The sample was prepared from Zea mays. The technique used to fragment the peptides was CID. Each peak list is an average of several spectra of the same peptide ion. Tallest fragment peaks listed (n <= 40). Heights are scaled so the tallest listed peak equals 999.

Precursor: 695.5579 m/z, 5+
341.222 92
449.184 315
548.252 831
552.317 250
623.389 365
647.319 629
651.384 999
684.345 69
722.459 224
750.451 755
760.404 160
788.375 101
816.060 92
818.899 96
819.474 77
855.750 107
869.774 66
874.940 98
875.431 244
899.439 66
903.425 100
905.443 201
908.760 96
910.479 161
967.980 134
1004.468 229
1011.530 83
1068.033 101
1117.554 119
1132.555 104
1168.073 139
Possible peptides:
  ALRPGGVVC[Carbamidomethyl]TQAESIWLHMHIIEDIVVNC[Carbamidomethyl]R | 0.99
Calculated mass: 3472.7530 Da; Backbone bonds with an ion: 19 of 29
Assigned peaks: 341.222: b(3) | 449.184: y(3) | 548.252: y(4) | 552.317: b(6) | 623.389: a(7) | 647.319: y(5) | 651.384: b(7) | 684.345: y(11)++ | 722.459: a(8) | 750.451: b(8) | 760.404: y(6) | 874.940: y(14)++ | 875.431: y(7) | 905.443: b(24)+++ | 908.760: y(22)+++ | 910.479: b(9) | 967.980: y(15)++ | 1004.468: y(8) | 1011.530: b(10) | 1068.033: y(17)++ | 1117.554: y(9) | 1132.555: y(18)++ | 1168.073: y(19)++